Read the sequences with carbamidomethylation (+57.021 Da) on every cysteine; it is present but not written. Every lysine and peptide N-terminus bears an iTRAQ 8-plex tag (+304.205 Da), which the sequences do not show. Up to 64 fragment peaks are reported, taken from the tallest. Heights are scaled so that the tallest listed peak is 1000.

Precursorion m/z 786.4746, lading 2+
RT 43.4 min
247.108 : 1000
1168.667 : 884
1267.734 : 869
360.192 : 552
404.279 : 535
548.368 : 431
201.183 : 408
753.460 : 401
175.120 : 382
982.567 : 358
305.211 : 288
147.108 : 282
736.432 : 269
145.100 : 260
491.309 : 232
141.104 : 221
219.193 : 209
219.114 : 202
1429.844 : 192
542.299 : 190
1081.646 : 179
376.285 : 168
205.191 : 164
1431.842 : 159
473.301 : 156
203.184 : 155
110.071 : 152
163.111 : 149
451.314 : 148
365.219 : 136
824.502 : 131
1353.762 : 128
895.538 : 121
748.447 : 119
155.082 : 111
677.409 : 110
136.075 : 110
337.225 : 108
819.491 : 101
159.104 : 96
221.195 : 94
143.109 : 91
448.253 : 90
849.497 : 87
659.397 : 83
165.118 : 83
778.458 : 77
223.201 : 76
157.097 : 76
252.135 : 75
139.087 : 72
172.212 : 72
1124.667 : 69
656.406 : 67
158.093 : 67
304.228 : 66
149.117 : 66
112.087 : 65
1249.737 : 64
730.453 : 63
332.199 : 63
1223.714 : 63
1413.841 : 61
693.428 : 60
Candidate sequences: {"VSVSAAPGPLTLR": "firm, 99%"}
PTMs: only the fixed ones
Monoisotopic mass: 1570.9349 Da
Precursor mass error: -0.2 ppm
Intensity explained: 40%
Cleavages seen: 8 of 12
Species: Capra hircus
Peak annotations: 175.120 is y1; 656.406 is y6; 753.460 is y7; 824.502 is y8; 895.538 is y9; 982.567 is y10; 1081.646 is y11; 1168.667 is y12; 404.279 is b1; 491.309 is b2; 677.409 is b4; 748.447 is b5; 819.491 is b6; 158.093 is y1-NH3; 736.432 is y7-NH3; 473.301 is b2-H2O; 659.397 is b4-H2O; 730.453 is b5-H2O; 376.285 is a1; 252.135 is internal PGP; 365.219 is internal PGPL; 112.087 is imm R-NH3; 305.211 is tag ion

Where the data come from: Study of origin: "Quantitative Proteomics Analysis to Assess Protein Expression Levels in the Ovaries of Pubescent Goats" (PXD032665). The sample was sourced from Capra hircus. Conditions of this sample: strain: Anhui white goat; material: ovary; itraq mix: prepubertal and pubertal ovaries. Digestion protease: trypsin. Note that the instrument was Q Exactive HF.